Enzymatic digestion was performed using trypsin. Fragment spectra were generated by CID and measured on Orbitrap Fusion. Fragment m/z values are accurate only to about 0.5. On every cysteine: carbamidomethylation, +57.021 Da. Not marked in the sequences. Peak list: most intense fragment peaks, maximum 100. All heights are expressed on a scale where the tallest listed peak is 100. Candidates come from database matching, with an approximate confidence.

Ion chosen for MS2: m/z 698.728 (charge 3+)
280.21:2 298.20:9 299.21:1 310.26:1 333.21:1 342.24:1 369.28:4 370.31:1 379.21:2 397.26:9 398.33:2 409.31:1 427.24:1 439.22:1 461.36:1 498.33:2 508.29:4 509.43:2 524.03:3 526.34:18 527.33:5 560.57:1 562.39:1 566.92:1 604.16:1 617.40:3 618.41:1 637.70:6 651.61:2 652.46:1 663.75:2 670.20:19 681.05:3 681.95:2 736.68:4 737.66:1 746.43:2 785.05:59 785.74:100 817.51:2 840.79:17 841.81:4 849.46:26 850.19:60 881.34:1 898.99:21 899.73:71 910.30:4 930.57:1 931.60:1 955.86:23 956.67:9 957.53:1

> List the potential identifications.
* SPIVEPGLEELLAEGVKTGR	almost certain

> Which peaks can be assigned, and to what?
785.05 = y15 2+ | 849.46 = y16 2+ | 955.86 = y18 2+ | 898.99 = y17 2+ | 526.34 = b5 | 840.79 = y16-H2O 2+ or y16-NH3 2+ | 397.26 = b4 | 298.20 = b3 | 637.70 = y18 3+ | 527.33 = b5 iso1 | 736.68 = y14 2+ | 508.29 = b5-H2O | 369.28 = a4 | 617.40 = y6 | 817.51 = y8 | 398.33 = b4 iso1 | 280.21 = b3-H2O | 651.61 = y12 2+ | 509.43 = b5-H2O iso1 | 618.41 = y6 iso1

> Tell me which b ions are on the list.
b3, b4 and b5.

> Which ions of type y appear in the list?
y6, y8, y12, y14, y15, y16, y17 and y18.

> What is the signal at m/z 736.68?
The peak at m/z 736.68 comes from y14 2+, that is, the last 14 residues (GLEELLAEGVKTGR), charge 2+.